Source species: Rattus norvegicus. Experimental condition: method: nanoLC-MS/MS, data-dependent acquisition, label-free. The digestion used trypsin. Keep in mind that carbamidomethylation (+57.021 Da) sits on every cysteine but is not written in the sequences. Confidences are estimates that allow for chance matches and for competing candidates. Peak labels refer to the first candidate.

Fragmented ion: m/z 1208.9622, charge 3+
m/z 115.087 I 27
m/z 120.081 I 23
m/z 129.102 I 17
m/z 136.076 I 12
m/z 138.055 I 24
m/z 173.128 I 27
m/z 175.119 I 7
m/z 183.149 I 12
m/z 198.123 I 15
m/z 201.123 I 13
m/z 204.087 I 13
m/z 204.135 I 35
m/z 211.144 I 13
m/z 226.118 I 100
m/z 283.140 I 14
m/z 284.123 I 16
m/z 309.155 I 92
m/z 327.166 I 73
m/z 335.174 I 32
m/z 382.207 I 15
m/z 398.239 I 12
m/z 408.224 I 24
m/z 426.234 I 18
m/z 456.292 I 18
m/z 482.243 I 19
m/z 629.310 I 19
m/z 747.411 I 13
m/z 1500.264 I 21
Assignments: 309.155 PQT-18 internal; 327.166 PQT internal; 204.135 y2; 335.174 y3; 173.128 a2; 408.224 b4-18; 120.081 immonium F; 1500.264 y26^2+; 629.310 y5; 482.243 y4; 426.234 b4; 129.102 y1-18; 201.123 b2; 398.239 a4
ID: SLPQTVPLLNFNRPFMLVITDNNGQSVFFMGK
Estimated probability: 0.60
Other possibilities: something unlisted (0.40)
Neutral mass: 3623.865 Da